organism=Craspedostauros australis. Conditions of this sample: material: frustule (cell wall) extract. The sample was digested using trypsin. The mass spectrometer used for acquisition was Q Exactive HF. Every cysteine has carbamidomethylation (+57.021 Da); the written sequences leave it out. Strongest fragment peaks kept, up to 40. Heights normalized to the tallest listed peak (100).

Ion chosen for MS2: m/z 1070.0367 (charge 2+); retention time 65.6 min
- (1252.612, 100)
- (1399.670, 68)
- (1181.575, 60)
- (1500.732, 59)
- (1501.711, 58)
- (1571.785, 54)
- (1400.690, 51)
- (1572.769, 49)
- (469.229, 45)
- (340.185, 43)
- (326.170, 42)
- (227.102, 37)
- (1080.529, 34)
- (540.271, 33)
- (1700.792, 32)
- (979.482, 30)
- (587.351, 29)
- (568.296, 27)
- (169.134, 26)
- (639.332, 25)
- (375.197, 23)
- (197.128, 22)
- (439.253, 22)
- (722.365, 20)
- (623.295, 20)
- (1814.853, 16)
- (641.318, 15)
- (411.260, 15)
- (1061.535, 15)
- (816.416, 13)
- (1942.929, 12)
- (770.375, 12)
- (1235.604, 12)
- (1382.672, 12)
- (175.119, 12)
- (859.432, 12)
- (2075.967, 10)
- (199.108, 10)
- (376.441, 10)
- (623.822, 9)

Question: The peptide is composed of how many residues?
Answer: It contains 19 residues.

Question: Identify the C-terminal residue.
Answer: Residue: arginine (R).

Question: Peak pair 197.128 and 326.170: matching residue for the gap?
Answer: Difference 129.042, in line with glutamate (E) (residue mass 129.043).

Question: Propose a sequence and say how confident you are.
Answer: VPELEATFATTYNDLVAER (confidence 0.99)

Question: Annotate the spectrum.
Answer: 1252.612 [y11], 1399.670 [y12], 1181.575 [y10], 1500.732 [y13], 1571.785 [y14], 469.229 [PELE internal], 340.185 [PEL internal], 326.170 [b3], 227.102 [PE internal], 1080.529 [y9], 1700.792 [y15], 979.482 [y8], 587.351 [y5], 568.296 [b5], 169.134 [a2], 639.332 [b6], 375.197 [y3], 197.128 [b2], 439.253 [b4], 722.365 [b7-H2O], 411.260 [a4], 816.416 [y7], 1942.929 [y17], 1235.604 [y11-NH3], 1382.672 [y12-NH3], 175.119 [y1], 199.108 [PE-CO internal]

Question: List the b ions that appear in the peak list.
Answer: b2, b3, b4, b5 and b6.

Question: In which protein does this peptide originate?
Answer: Uncharacterized protein (CAUS1442_LOCUS1577, A0A7R9ZIE9), residues 15 to 33.